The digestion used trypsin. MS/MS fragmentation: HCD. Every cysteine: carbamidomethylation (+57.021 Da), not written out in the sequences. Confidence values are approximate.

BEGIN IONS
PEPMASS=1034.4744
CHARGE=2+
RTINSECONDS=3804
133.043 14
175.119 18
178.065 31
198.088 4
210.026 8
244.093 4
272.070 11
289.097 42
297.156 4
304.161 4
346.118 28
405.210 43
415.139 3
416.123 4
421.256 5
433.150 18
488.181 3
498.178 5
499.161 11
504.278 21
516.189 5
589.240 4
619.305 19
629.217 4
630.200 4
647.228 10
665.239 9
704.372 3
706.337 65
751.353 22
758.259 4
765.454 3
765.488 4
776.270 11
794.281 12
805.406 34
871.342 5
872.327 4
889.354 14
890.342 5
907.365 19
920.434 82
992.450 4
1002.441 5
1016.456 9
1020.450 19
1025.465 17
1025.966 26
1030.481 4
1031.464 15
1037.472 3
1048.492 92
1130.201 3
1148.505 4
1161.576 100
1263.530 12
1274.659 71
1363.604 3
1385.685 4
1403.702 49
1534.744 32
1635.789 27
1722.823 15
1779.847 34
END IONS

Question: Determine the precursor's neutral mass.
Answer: Result 2066.934 Da; calc: (m/z − 1.00728) × 2.

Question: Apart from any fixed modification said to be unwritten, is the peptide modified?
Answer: Modifications to report: none.

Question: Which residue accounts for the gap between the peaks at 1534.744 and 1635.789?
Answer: The step is 101.045; threonine (T) has residue mass 101.048 and matches it.

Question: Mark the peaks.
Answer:
175.119  y1
304.161  y2
405.210  y3
504.278  y4
619.305  y5
706.337  y6
805.406  y7
920.434  y8
1048.492  y9
1161.576  y10
1274.659  y11
1403.702  y12
1534.744  y13
1635.789  y14
1722.823  y15
1779.847  y16
289.097  b2
346.118  b3
433.150  b4
665.239  b6
794.281  b7
907.365  b8
1020.450  b9
1148.505  b10
1263.530  b11
1030.481  y9-H2O
1031.464  y9-NH3
1385.685  y12-H2O
272.070  b2-NH3
415.139  b4-H2O
416.123  b4-NH3
516.189  b5-H2O
647.228  b6-H2O
776.270  b7-H2O
889.354  b8-H2O
890.342  b8-NH3
1002.441  b9-H2O
133.043  a1
992.450  a9
1025.465  precursor-H2O²⁺
1025.966  precursor-NH3²⁺
244.093  internal QD

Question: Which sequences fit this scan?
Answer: CQGSTMELLQDVSDVTER (confidence 0.99)

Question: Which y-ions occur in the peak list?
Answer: y1, y2, y3, y4, y5, y6, y7, y8, y9, y10, y11, y12, y13, y14, y15 and y16.

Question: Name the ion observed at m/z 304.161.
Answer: m/z 304.161, ion y2, the last 2 residues (ER), charge 1+.

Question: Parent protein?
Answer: Tripartite motif-containing protein 6 (TRIM6, Q9C030), residues 241 to 258.

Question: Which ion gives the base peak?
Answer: m/z 1161.576: y10, the last 10 residues (LQDVSDVTER), charge 1+.